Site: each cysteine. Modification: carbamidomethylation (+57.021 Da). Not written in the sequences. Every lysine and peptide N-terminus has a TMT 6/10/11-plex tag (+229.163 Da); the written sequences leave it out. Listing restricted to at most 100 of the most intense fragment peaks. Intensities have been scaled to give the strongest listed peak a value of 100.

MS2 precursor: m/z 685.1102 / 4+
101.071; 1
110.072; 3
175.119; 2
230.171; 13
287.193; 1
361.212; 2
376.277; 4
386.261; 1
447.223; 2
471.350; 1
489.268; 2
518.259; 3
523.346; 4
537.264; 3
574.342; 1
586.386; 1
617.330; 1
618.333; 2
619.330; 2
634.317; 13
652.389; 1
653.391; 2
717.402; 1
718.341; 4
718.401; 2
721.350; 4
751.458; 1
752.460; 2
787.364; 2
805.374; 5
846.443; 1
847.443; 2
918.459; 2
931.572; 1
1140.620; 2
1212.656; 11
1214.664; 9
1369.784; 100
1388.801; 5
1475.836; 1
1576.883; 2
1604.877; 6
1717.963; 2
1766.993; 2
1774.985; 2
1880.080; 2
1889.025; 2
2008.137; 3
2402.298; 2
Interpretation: MQNDSILKSELGNQSPSTSSR (firm, 99%)
Molecular formula: C107[13C]8H195N31[15N]2O41S
Theoretical neutral mass: 2736.4118 Da
Mass error: -0.0 ppm
Intensity explained: 30%
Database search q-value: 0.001
Source protein: Torsin-1A-interacting protein 1 (TOR1AIP1, Q5JTV8)
Observed mass: 2736.412 Da
Residues the ladder does not order: N3-D4, L7-K8, S17-S20
Ions assigned:
| m/z | ion |
|---|---|
| 101.07 | Imm-Q |
| 175.12 | y(1) |
| 230.17 | tag ion |
| 361.21 | b(1) |
| 489.27 | b(2) |
| 537.26 | y(5) |
| 574.34 | internal KSE |
| 634.32 | y(6) |
| 718.34 | b(4) |
| 721.35 | y(7) |
| 787.36 | b(5)-H2O |
| 805.37 | b(5) |
| 918.46 | b(6) |
| 1388.80 | b(8) |
| 1475.84 | b(9) |
| 1576.88 | a(10) |
| 1604.88 | b(10) |
| 1717.96 | b(11) |
| 1774.99 | b(12) |
| 1889.03 | b(13) |

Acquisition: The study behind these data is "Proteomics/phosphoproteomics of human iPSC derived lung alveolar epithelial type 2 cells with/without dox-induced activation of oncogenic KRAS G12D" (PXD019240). The origin of the sample is Homo sapiens. Human iPSC-derived alveolar epithelial type 2 cells (iAEC2s) engineered with a doxycycline-inducible oncogenic KRAS G12D cassette were used to model the earliest events of lung adenocarcinoma initiation. Dox-exposed and vehicle-exposed cells were compared by TMT-labelled deep proteomics and phosphoproteomics; all eight samples were pooled in one TMT set, so every run holds both conditions. Sample details: strain: iPSC line with NKX2-1 GFP and SFTPC tdTomato reporters; material: iPSC-derived alveolar epithelial type 2 cells; genotype: doxycycline-inducible KRAS G12D in AAVS1; extract: whole proteome; tmt mix: doxycycline vs vehicle. For digestion, trypsin was used. The measurements were made on Q Exactive HF-X. These are deconvoluted peaks, so an ion of higher charge, the precursor included, can appear at its 1+ m/z.